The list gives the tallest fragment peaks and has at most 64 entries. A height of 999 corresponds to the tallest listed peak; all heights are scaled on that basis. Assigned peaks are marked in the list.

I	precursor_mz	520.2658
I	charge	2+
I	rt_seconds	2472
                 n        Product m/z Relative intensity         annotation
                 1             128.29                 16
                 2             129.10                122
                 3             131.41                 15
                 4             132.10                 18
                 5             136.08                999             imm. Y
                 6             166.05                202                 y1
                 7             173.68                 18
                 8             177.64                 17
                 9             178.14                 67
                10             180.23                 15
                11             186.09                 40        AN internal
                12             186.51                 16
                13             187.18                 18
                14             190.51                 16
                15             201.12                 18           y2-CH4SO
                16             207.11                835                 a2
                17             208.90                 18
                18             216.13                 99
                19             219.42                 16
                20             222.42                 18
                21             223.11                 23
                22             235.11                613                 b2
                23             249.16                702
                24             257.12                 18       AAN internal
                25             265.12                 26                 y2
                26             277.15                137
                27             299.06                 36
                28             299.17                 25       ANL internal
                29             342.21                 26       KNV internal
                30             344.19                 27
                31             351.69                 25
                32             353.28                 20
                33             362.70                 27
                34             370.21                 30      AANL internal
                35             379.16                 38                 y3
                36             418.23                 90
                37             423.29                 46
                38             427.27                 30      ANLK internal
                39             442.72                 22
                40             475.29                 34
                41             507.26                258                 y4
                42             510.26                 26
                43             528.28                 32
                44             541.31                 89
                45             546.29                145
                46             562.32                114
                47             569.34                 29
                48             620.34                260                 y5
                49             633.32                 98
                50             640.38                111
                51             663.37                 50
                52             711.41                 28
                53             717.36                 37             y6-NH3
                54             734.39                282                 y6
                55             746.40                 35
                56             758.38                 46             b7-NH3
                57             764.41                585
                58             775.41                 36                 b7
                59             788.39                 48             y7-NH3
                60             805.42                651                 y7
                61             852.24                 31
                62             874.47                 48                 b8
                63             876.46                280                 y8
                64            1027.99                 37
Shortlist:
* YAANLKNVM(+15.99) (99%)
Modifications: oxidation on M9
Monoisotopic mass: 1038.5168 Da
Matched intensity: 61%
Source protein: E3 ubiquitin-protein ligase UBR5 (UBR5, O95071)
Taxon: Homo sapiens
Observed mass: 1038.517 Da
Order not shown by the fragments: none

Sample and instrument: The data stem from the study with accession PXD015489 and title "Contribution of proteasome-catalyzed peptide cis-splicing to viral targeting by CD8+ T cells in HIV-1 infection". Source organism: Homo sapiens. Sample conditions: strain: CD4.221 HLA-C*03:03 transfectant; material: B cell line cells; treatment: HIV-1 NL4-3 infection; extract: HLA class I-bound peptides (W6/32 immunoprecipitation). Digestion protocol: none (no protease). MS/MS acquired on Orbitrap Fusion Lumos.